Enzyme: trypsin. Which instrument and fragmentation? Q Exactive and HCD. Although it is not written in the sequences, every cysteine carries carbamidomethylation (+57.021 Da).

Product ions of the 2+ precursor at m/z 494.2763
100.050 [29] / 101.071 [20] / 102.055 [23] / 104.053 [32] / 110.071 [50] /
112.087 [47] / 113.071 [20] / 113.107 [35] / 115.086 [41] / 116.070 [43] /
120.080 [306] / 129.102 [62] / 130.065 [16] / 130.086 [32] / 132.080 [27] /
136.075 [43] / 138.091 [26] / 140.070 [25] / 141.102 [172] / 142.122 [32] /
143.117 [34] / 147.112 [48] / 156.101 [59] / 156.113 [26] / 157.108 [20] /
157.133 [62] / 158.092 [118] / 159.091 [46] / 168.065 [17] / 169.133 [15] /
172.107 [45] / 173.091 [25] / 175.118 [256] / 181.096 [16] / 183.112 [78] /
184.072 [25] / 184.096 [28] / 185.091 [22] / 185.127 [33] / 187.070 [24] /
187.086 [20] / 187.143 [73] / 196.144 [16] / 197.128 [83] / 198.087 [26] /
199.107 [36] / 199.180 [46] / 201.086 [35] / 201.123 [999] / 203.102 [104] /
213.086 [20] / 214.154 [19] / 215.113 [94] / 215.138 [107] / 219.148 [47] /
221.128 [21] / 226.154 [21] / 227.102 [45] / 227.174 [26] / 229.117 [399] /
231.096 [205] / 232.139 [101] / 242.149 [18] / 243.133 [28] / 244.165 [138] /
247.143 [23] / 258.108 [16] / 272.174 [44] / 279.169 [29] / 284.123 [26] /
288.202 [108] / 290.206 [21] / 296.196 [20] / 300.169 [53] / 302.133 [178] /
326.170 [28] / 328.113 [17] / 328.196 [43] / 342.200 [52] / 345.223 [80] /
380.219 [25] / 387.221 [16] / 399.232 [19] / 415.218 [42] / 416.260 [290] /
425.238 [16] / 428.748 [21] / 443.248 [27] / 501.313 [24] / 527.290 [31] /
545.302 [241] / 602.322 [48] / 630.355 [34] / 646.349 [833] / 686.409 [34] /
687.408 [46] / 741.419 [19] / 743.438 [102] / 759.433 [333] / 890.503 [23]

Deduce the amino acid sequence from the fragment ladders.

The precursor's neutral mass is 986.538 Da, given m/z 494.2763 and charge 2+.

y ladder (C-terminus first), start = water + proton (19.018):
y1 175.118: +156.100 = R
y2 232.139: +57.021 = G
y3 345.223: +113.084 = L/I
y4 416.260: +71.037 = A
y5 545.302: +129.042 = E
y6 646.349: +101.047 = T
y7 759.433: +113.084 = L/I
From the last y ion to the intact peptide (MH+): 228.11 = perhaps D + L/I, or E + V, or M + P (order unknown)

Here is the b series, read from the N-terminus and starting from a proton (1.007):
b2 229.117: +228.110 = perhaps D + L/I, or E + V, or M + P (order unknown)
b3 342.200: +113.083 = L/I
b4 443.248: +101.048 = T

These steps get as far as [gap 228.110]LTEALGR, leaving the gaps open. I and L are not distinguished.

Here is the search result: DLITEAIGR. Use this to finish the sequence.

228.110 Da is DL, whose residues add up to 228.111.
Calculated mass 986.540 Da; observed 986.538 Da.

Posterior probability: 99%
Assignments: y1 = 175.118; y2 = 232.139; y3 = 345.223; y4 = 416.260; y5 = 545.302; y6 = 646.349; y7 = 759.433; y7^2 = 380.219; b2 = 229.117; b3 = 342.200; b4 = 443.248; y1-H2O = 157.108; y1-NH3 = 158.092; y2-NH3 = 215.113; y3-NH3 = 328.196; y4-NH3 = 399.232; y5-H2O = 527.290; y7-H2O = 741.419; b4-H2O = 425.238; a2 = 201.123; AI-CO internal = 157.133; EA-CO internal = 173.091; AI internal = 185.127; IT-CO internal = 187.143; IT-H2O internal = 197.128; LI-CO internal = 199.180; EA internal = 201.086; TE-CO internal = 203.102; TE-H2O internal = 213.086; IT internal = 215.138; LI internal = 227.174; TE internal = 231.096; AIG internal = 242.149; TEA-H2O internal = 284.123; TEA internal = 302.133; ITEA internal = 415.218; immonium E = 102.055; immonium R-NH3 = 112.087